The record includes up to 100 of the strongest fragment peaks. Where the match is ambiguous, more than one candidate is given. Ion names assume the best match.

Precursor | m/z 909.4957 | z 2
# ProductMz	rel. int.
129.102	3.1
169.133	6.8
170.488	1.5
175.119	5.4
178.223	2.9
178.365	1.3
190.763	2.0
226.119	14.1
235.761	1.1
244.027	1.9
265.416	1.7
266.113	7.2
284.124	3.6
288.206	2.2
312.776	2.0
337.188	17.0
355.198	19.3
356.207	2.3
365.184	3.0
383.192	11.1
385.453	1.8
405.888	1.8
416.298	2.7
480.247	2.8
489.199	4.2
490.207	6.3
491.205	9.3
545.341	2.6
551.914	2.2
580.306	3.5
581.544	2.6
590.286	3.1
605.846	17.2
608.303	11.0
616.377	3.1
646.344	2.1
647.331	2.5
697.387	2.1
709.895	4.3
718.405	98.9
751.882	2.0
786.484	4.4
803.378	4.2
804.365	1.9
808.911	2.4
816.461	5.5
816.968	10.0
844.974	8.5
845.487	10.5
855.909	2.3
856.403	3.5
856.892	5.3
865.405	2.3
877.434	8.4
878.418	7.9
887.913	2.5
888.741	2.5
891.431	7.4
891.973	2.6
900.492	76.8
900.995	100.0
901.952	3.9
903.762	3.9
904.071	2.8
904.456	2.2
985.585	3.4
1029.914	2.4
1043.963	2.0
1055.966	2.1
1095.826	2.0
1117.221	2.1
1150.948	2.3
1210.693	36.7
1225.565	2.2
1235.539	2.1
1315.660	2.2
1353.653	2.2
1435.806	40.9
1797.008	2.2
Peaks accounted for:
| m/z | ion |
|---|---|
| 175.119 | y1 +R |
| 288.206 | y2 +I |
| 416.298 | y3 +K |
| 545.341 | y4 +E |
| 616.377 | y5 +A |
| 786.484 | y7 +GL |
| 985.585 | y9 +AQ |
| 1210.693 | y11 +PQ |
| 605.846 | y11^2 |
| 1435.806 | y13 +PQ |
| 718.405 | y13^2 |
| 816.461 | y15^2 +PV |
| 844.974 | y16^2 +G |
| 284.124 | b3 +EGP |
| 383.192 | b4 +V |
| 480.247 | b5 +P |
| 608.303 | b6 +Q |
| 904.456 | b9 +PQA |
| 709.895 | y13-17^2 |
| 266.113 | b3-18 |
| 365.184 | b4-18 |
| 590.286 | b6-18 |
| 355.198 | a4 |
| 580.306 | a6 |
| 900.492 | p-18^2 |
| 900.995 | p-17^2 |
| 226.119 | PQ internal |
| 816.968 | y15^2 iso1 |
Peptide: EGPVPQPQAQGLAEKIR
Probability correct: 0.99
Not ruled out: none
PTMs: none
Chemical formula: C79H132N24O25
Precursor mass error: -1.5 ppm
Backbone bonds with an ion: 14 of 16

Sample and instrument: The peptide ions were fragmented by HCD. Sample: chemically synthesised peptides.